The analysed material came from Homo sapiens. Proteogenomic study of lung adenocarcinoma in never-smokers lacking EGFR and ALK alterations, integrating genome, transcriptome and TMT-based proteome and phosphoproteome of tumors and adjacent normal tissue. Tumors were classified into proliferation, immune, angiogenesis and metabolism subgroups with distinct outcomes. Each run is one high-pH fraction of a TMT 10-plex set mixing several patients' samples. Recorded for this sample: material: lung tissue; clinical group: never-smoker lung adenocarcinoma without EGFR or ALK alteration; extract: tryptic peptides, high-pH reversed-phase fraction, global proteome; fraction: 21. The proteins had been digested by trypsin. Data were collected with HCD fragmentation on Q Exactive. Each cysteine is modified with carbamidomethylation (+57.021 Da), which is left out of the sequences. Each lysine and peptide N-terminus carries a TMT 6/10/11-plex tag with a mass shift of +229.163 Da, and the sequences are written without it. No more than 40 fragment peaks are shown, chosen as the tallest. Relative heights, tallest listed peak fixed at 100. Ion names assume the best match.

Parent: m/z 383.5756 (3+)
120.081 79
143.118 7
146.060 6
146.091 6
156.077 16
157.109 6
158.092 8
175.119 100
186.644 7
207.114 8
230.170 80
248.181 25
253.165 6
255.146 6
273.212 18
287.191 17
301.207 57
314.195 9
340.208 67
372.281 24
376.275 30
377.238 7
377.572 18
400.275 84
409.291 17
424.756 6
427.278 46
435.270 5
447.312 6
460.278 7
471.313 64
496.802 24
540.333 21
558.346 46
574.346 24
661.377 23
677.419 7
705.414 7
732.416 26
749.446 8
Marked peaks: 120.081 is imm F | 157.109 is y(1)-H2O | 158.092 is y(1)-NH3 | 175.119 is y(1) | 230.170 is whole tag | 273.212 is a(1) | 301.207 is b(1) | 314.195 is y(2)-NH3 | 372.281 is a(2) | 377.572 is precursor-H2O+++ | 400.275 is b(2) | 424.756 is y(7)++ | 427.278 is y(3)-NH3 | 471.313 is b(3) | 540.333 is b(4)-H2O | 558.346 is b(4) | 574.346 is y(4)-NH3 | 661.377 is y(5)-NH3 | 677.419 is a(5) | 705.414 is b(5) | 732.416 is y(6)-NH3 | 749.446 is y(6)
Sequence: AVASFLRR
Confidence in the match: 0.99
Mods: only the fixed ones | Explained intensity: 74% | Bonds covered: 6 of 7 | Organism: Homo sapiens | Precursor neutral mass: 1147.705 Da